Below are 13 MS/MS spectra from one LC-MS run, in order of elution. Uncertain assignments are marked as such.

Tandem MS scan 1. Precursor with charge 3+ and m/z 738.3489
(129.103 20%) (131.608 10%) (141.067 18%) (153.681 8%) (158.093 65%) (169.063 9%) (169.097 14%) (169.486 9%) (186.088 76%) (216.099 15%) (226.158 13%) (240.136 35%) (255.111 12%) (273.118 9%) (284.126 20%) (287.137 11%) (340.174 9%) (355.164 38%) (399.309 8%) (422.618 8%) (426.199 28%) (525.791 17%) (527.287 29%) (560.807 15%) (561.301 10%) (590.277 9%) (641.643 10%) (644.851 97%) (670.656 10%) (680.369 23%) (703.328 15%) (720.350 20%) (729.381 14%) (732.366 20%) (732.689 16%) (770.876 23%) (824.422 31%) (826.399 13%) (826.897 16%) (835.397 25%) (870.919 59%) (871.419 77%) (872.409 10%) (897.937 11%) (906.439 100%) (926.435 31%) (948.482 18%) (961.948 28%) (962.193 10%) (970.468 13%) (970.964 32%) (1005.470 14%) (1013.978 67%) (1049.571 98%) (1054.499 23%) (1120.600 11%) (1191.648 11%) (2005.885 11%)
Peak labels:
590.277: y5
926.435: y8 +HQA
720.350: y13^2
770.876: y14^2 +T
835.397: y15^2 +E
870.919: y16^2 +A
906.439: y17^2 +A
970.468: y18^2 +Q
1013.978: y19^2 +S
186.088: b2 +NA
273.118: b3 +S
129.103: y1-H2O
826.399: y15-H2O^2
961.948: y18-NH3^2
1005.470: y19-NH3^2
169.063: b2-NH3
255.111: b3-H2O
703.328: b14-H2O^2
158.093: a2
216.099: internal SQ
287.137: internal ASQ
826.897: y15-H2O^2 iso1
871.419: y16^2 iso1
970.964: y18^2 iso1
Likeliest peptide: NASQAAETADQAKHQAQEGEK as its M+1 isotope
How sure: fairly confident
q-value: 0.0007
Protein: Methyl-accepting chemotaxis protein (C3Y92_15745, A0A4P6HPI9)

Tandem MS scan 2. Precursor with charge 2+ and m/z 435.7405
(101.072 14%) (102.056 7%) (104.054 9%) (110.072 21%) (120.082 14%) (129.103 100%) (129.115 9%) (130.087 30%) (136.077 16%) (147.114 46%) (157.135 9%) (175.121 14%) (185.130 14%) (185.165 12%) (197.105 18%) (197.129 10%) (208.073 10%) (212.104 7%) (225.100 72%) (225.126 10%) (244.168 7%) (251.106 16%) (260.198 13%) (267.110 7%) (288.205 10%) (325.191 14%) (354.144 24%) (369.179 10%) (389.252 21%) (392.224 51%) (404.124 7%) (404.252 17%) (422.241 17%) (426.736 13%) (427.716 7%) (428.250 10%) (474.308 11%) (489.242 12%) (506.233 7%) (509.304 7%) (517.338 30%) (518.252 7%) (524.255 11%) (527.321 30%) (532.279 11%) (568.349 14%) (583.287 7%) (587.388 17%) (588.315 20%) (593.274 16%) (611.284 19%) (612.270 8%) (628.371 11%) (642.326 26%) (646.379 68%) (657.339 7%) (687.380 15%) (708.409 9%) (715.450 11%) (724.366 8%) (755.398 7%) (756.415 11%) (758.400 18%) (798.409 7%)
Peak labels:
147.114: y1 +K
260.198: y2 +L
404.252: y4 +GS
517.338: y5 +L
646.379: y6 +E
392.224: y7^2 +H
225.100: b2 +SH
354.144: b3 +E
524.255: b5 +LG
611.284: b6 +S
724.366: b7 +L
129.103: y1-H2O
130.087: y1-NH3
628.371: y6-H2O
506.233: b5-H2O
593.274: b6-H2O
197.105: a2
583.287: a6
426.736: parent-H2O^2
267.110: internal HE
102.056: Imm-E
110.072: Imm-H
Likeliest peptide: SHELGSLK
How sure: confident
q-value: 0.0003
Protein: Methyl-accepting chemotaxis protein (C3Y92_15745, A0A4P6HPI9)

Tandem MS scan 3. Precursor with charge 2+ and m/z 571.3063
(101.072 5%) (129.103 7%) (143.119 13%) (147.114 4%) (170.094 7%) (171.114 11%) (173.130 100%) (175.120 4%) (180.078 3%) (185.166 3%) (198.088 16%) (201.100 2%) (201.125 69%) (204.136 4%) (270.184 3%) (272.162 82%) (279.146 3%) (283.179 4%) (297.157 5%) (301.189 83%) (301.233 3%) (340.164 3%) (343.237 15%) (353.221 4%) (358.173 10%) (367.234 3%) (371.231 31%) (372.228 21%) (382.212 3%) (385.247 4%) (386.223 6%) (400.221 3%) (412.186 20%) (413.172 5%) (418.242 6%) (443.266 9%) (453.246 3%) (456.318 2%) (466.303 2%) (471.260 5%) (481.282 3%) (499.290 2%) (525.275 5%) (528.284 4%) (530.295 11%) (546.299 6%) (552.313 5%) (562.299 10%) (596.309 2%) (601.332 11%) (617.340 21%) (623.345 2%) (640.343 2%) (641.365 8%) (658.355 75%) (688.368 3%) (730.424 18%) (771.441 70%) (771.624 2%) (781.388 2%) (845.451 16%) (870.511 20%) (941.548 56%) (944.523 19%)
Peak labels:
175.120: y1 +R
418.242: y4 +GVS
546.299: y5 +Q
617.340: y6 +A
730.424: y7 +I
845.451: y8 +D
944.523: y9 +V
198.088: b2 +QS[Dehydrated]
297.157: b3 +V
412.186: b4 +D
525.275: b5 +I
596.309: b6 +A
781.388: b8 +QG
180.078: b2-H2O
279.146: b3-H2O
101.072: a1
170.094: a2
562.299: parent-H2O^2
Likeliest peptide: QS[Dehydrated]VDIAQGVSR
How sure: fairly confident
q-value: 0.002
Protein: S-adenosylmethionine synthase (metK, A0A4P6HGM5)

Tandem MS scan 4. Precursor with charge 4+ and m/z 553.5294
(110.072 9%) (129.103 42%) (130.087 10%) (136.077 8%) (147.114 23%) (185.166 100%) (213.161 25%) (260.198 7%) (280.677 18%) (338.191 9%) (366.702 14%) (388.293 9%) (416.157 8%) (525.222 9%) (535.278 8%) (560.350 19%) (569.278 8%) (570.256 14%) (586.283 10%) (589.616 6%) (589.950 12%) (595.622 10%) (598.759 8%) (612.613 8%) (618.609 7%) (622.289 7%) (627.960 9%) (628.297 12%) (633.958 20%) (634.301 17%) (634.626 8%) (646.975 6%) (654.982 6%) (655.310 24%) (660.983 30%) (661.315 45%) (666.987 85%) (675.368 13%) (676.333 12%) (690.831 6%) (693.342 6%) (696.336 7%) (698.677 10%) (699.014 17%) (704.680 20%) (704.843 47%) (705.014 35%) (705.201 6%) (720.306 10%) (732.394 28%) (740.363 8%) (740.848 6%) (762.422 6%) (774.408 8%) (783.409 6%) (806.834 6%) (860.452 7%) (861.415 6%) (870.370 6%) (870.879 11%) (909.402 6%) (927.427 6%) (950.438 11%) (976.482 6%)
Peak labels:
147.114: y1 +K
260.198: y2 +I
388.293: y3 +K
560.350: y5 +GD
280.677: y5^2
675.368: y6 +D
338.191: y6^2
732.394: y7 +G
366.702: y7^2
860.452: y9 +GA
950.438: y18^2
633.958: y18^3
666.987: y19^3 +V
704.680: y20^3 +I
213.161: b2 +VI
569.278: b10^2
676.333: b12^2 +VD
704.843: b13^2 +G
740.363: b14^2 +A
129.103: y1-H2O
130.087: y1-NH3
696.336: b13-NH3^2
185.166: a2
705.014: y20^3 iso1
Likeliest peptide: VIVDKENSTIVDGAGDGDKIK with a calcium ion in place of two protons (+37.947 Da); the site is not settled
How sure: fairly confident
Protein: Chaperonin GroEL (groL, A0A4V0YRB5)

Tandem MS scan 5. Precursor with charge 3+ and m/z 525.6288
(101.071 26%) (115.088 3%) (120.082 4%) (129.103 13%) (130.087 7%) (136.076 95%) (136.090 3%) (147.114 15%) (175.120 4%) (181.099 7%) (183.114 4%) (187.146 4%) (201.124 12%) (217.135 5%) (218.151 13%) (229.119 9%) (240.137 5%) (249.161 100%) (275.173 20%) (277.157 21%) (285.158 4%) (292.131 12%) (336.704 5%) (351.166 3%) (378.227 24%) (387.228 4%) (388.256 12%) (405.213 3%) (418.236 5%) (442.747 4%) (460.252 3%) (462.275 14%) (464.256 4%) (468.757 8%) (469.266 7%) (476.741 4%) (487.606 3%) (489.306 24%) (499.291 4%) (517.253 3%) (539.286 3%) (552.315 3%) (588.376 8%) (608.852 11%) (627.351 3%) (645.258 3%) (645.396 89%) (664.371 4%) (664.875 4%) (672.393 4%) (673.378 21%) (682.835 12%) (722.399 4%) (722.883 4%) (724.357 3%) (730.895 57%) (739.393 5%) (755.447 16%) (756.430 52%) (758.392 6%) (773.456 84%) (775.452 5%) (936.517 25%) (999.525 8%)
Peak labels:
147.114: y1 +K
218.151: y2 +A
183.114: y3^2 +F
462.275: y4 +P
552.315: y9^2
608.852: y10^2 +I
673.378: y11^2 +E
730.895: y12^2 +D
229.119: b2 +LD
627.351: b5 +EIR
755.447: b6 +K
378.227: b6^2
442.747: b7^2 +E
129.103: y1-H2O
130.087: y1-NH3
664.371: y11-H2O^2
664.875: y11-NH3^2
201.124: a2
120.082: Imm-F
Likeliest peptide: LDEIRKEVEPFAK as its M+1 isotope
How sure: confident
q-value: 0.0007
Protein: Serine hydroxymethyltransferase (glyA, A0A4P6HII6)

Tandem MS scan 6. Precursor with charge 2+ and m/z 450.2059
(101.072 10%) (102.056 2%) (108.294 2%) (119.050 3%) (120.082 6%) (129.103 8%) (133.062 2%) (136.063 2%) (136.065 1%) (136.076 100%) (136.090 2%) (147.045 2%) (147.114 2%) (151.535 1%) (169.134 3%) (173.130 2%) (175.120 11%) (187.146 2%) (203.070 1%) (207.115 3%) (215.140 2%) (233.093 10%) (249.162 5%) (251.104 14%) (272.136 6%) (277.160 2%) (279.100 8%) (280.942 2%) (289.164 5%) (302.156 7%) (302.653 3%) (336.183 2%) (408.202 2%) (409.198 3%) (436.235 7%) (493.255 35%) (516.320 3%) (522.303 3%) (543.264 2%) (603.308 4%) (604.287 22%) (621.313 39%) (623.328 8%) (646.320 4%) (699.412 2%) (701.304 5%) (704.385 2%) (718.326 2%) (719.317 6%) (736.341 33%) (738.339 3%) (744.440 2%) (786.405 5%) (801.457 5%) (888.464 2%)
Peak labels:
175.120: y1 +R
289.164: y2 +N
436.235: y3 +F
493.255: y4 +G
621.313: y5 +Q
736.341: y6 +D
279.100: b2 +YD
272.136: y2-NH3
604.287: y5-NH3
718.326: y6-H2O
719.317: y6-NH3
251.104: a2
101.072: Imm-Q
120.082: Imm-F
136.076: Imm-Y
Likeliest peptide: YDQGFNR
How sure: confident
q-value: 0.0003
Protein: Deoxyhypusine synthase (C3Y92_09330, A0A4P6HJM4)

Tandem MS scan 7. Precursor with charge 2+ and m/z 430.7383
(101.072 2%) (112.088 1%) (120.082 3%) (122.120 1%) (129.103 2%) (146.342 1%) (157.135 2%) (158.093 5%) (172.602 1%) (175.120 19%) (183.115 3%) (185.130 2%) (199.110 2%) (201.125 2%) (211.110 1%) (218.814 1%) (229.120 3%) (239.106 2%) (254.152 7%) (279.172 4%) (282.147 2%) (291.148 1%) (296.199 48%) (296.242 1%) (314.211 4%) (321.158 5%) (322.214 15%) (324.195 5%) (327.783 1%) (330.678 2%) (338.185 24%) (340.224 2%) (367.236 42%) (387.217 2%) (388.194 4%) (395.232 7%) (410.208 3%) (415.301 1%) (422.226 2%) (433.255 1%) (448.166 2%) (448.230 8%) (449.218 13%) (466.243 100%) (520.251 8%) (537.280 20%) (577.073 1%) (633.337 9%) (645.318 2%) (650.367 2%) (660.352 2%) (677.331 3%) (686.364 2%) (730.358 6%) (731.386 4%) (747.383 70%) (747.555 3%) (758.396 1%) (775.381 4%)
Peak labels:
175.120: y1 +R
338.185: y2 +Y
466.243: y3 +Q
537.280: y4 +A
650.367: y5 +L
747.383: y6 +D[Dehydrated]
211.110: b2 +LD[Dehydrated]
324.195: b3 +L
395.232: b4 +A
158.093: y1-NH3
321.158: y2-NH3
448.230: y3-H2O
449.218: y3-NH3
520.251: y4-NH3
633.337: y5-NH3
730.358: y6-NH3
183.115: a2
296.199: a3
367.236: a4
422.226: parent-NH3^2
157.135: internal LA-CO
185.130: internal LA
282.147: internal D[Dehydrated]LA
410.208: internal D[Dehydrated]LAQ
101.072: Imm-Q
112.088: Imm-R-NH3
Likeliest peptide: LD[Dehydrated]LAQYR
How sure: fairly confident
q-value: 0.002

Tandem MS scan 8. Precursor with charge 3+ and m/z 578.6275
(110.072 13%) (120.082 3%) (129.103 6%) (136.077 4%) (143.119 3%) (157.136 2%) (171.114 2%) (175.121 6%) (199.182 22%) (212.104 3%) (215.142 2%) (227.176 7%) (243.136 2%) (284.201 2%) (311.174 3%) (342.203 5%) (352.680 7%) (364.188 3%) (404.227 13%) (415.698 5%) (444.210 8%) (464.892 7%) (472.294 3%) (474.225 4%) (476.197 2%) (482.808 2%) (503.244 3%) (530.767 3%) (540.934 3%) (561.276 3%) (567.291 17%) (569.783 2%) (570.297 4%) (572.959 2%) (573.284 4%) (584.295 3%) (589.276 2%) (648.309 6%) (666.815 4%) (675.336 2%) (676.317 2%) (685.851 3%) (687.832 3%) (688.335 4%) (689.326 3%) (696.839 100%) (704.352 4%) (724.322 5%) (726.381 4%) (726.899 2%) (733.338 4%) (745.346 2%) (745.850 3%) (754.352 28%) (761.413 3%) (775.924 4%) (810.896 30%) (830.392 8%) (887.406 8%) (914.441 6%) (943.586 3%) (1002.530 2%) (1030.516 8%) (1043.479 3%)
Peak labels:
175.121: y1 +R
404.227: y4 +GTA
567.291: y5 +Y
704.352: y6 +H
352.680: y6^2
474.225: y9^2 +GGE
530.767: y10^2 +L
685.851: y13^2 +PNV
754.352: y14^2 +D[Cation:Na]
810.896: y15^2 +L
540.934: y15^3
227.176: b2 +IL
364.188: b3 +D[Cation:Na]
1030.516: b10
584.295: b11^2 +H
745.346: y14-H2O^2
745.850: y14-NH3^2
199.182: a2
1002.530: a10
572.959: parent-NH3^3
143.119: internal LG-CO
171.114: internal LG
212.104: internal PN
311.174: internal PNV
110.072: Imm-H
136.077: Imm-Y
Likeliest peptide: ILDPNVLGGEHYGTAR and a sodium ion in place of a proton (+21.982 Da), position not fixed by the fragments
How sure: fairly confident
Protein: ATP synthase subunit beta (atpD, A0A4P6I4U9)

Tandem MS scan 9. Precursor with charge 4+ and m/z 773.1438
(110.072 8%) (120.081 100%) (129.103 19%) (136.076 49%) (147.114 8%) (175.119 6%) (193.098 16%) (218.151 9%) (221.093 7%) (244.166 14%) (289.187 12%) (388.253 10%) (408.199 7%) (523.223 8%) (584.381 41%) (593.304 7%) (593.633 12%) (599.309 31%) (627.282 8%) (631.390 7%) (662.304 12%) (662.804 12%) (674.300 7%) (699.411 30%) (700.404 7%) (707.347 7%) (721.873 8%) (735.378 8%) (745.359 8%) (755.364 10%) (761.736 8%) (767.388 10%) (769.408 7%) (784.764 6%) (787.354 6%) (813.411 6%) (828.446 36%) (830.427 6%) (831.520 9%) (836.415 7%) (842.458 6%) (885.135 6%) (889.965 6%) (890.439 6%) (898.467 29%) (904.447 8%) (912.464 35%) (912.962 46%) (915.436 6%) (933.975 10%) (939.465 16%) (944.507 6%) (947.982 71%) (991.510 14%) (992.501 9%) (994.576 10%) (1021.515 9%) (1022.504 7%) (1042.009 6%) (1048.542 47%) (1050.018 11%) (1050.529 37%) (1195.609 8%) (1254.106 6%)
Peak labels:
147.114: y1 +K
218.151: y2 +A
289.187: y3 +A
388.253: y4 +V
244.166: y5^2 +V
584.381: y6 +P
699.411: y7 +D
828.446: y8 +E
991.510: y9 +Y
1048.542: y10 +G
1195.609: y11 +F
767.388: y15^2
992.501: y28^3
408.199: b4
523.223: b5 +D
707.347: b7 +AL
721.873: b13^2
912.464: b17^2
947.982: b18^2 +A
1021.515: b19^2 +F
1050.018: b20^2 +G
129.103: y1-H2O
939.465: b18-NH3^2
193.098: internal GY-CO
221.093: internal GY
110.072: Imm-H
120.081: Imm-F
136.076: Imm-Y
912.962: b17^2 iso1
Likeliest peptide: NGVHDALKDHLIENN[Ammonia-loss]GIAFGYEDPVVAAK
How sure: tentative
Runners-up: NGVHDALKDHLIEN[Ammonia-loss]NGIAFGYEDPVVAAK (doubtful)
These differ only in where the modification sits.

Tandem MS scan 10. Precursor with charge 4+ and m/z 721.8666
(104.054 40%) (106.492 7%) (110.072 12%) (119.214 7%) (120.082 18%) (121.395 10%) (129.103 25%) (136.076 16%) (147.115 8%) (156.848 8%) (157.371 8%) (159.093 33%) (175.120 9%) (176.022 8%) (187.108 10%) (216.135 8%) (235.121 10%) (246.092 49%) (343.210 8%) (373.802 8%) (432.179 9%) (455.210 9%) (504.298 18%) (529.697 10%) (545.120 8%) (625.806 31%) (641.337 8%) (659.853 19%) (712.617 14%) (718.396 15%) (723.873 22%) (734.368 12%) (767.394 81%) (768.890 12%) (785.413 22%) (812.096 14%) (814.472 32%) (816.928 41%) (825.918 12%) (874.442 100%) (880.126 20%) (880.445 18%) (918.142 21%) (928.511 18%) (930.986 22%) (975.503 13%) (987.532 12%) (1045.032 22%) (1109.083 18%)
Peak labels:
175.120: y1 +R
504.298: y4 +VVM
718.396: y6 +VD
659.853: y11^2
723.873: y12^2 +Q
767.394: y13^2 +S
816.928: y14^2 +V
874.442: y15^2 +D
930.986: y16^2 +L
987.532: y17^2 +L
1045.032: y18^2 +D
1109.083: y19^2 +K
785.413: y20^3 +H
246.092: b2 +MN
432.179: b3 +W
455.210: b7^2
625.806: b10^2 +LLD
187.108: internal VS
235.121: internal PH
104.054: Imm-M
110.072: Imm-H
159.093: Imm-W
Likeliest peptide: MNWPHKDLLDVSQLSREDVDVVMR as its M+2 isotope
How sure: confident
Protein: Aspartate carbamoyltransferase (pyrB, A0A4P6HX06)

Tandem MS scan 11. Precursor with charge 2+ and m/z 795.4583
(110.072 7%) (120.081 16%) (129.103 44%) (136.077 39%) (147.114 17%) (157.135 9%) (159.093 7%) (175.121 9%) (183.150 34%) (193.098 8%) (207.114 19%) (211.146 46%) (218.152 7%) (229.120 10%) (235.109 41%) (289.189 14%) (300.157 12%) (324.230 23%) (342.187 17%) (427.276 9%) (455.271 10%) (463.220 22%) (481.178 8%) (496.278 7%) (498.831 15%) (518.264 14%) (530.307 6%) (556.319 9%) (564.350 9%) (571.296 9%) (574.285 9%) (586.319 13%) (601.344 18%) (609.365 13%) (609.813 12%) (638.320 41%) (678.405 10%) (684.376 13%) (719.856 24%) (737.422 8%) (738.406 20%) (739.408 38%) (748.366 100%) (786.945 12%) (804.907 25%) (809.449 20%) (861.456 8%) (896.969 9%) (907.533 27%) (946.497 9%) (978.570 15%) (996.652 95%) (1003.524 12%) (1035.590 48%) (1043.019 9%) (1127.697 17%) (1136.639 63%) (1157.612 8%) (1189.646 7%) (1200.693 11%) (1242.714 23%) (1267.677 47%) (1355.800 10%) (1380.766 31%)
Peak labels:
147.114: y1 +K
996.652: y9
498.831: y9^2
1127.697: y10 +M
564.350: y10^2
1242.714: y11 +D
1355.800: y12 +L
678.405: y12^2
235.109: b2 +YA
463.220: b4 +LD
129.103: y1-H2O
207.114: a2
786.945: parent-NH3^2
300.157: internal ALD
496.278: internal PVEGL
609.365: internal PVEGLI
136.077: Imm-Y
Likeliest peptide: YALDMPVEGLIIKK
How sure: leaning

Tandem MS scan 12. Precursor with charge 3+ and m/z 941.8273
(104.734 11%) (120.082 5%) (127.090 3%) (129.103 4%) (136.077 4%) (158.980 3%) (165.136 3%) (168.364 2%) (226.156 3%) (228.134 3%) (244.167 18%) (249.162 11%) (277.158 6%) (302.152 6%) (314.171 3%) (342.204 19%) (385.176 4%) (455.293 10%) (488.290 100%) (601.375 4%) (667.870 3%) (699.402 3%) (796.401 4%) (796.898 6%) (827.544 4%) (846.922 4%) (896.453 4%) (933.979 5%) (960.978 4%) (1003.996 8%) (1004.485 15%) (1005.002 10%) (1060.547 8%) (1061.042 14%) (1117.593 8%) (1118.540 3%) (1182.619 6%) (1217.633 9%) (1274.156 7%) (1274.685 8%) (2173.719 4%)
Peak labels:
244.167: y2 +PK
796.401: y14^2
846.922: y15^2 +T
896.453: y16^2 +V
960.978: y17^2 +Q[Deamidated]
1004.485: y18^2 +S
1061.042: y19^2 +L
1117.593: y20^2 +L
1217.633: y22^2 +AE
1274.156: y23^2 +L
277.158: b2 +YI
129.103: y1-H2O
226.156: y2-H2O
249.162: a2
136.077: Imm-Y
796.898: y14^2 iso1
Likeliest peptide: YILAELLSQ[Deamidated]VTPENRHDAIDWGGPK
How sure: fairly confident
Protein: AbrB/MazE/SpoVT family DNA-binding domain-containing protein (C3Y92_20665, A0A4P6HQT3)

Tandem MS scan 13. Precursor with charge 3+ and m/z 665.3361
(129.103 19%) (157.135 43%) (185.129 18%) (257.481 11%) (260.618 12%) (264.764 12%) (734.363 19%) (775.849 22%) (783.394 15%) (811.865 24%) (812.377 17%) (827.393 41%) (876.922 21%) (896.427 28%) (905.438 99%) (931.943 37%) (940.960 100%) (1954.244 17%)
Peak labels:
734.363: y12^2
827.393: y14^2 +AD
876.922: y15^2 +V
905.438: y16^2 +G
940.960: y17^2 +A
185.129: b2 +IA
129.103: y1-H2O
896.427: y16-H2O^2
931.943: y17-H2O^2
157.135: a2
Likeliest peptide: IAGVADYMALGVEMFKIK plus a calcium ion in place of two protons (+37.947 Da), site not determined
How sure: tentative

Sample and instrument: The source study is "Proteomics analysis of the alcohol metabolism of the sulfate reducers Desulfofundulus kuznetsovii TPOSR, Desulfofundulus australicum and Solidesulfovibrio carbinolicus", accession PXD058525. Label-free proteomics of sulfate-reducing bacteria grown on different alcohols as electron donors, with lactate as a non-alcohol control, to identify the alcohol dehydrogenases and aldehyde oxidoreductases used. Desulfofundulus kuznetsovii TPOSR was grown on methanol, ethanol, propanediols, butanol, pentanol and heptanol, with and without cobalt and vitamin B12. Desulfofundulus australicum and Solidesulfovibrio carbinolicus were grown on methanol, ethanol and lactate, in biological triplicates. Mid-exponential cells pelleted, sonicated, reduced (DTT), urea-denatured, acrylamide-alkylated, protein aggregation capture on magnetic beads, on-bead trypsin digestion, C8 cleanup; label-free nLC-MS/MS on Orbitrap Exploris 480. Recorded for this sample: material: cells; genotype: wild type; treatment: electron donor: ethanol; dose: 20 mM; medium: sulfate basal medium with cobalt and vitamin B12; time: mid-exponential phase. Digestion: trypsin. Note that the data were acquired on Orbitrap Exploris 480 with HCD fragmentation.